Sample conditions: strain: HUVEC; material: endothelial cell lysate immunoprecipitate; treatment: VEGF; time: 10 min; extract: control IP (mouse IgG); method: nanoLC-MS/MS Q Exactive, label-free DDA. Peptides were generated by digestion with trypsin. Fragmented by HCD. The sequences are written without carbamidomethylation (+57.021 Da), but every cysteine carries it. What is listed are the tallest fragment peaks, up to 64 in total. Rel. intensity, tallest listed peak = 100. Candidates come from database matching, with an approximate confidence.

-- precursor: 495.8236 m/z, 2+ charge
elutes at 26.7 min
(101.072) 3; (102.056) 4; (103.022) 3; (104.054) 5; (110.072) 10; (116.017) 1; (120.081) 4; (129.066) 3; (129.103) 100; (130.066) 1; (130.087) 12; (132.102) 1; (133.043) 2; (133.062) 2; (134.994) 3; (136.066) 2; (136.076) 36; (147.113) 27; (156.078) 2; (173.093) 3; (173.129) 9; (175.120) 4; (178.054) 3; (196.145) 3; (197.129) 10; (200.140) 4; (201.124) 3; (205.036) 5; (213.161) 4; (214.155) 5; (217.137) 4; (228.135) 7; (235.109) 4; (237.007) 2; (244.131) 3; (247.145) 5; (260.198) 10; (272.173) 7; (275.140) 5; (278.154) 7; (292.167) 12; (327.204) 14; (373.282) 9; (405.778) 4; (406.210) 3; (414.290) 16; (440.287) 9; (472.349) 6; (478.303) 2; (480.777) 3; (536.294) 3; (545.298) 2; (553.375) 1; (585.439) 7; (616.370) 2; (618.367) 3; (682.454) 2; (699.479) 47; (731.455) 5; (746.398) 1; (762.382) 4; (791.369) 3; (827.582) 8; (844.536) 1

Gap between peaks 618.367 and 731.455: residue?
Gap of 113.088 observed, consistent with residue mass 113.084 for leucine or isoleucine (L/I).

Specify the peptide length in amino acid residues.
It contains 8 residues.

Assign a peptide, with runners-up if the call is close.
YKNIVLLK [99%]

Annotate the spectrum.
129.103	y1-H2O
699.479	y6
136.076	immonium Y
147.113	y1
414.290	y7++
327.204	internal NIV
130.087	y1-NH3
292.167	b2
260.198	y2
440.287	internal NIVL
373.282	y3
827.582	y7
228.135	internal NI
585.439	y5
472.349	y4
731.455	b6
275.140	b2-NH3
405.778	y7-NH3++
200.140	internal NI-CO
213.161	internal IV
406.210	b3
618.367	b5
682.454	y6-NH3
844.536	b7

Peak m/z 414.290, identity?
m/z 414.290 is assigned as y7++, that is, the last 7 residues (KNIVLLK), charge 2+.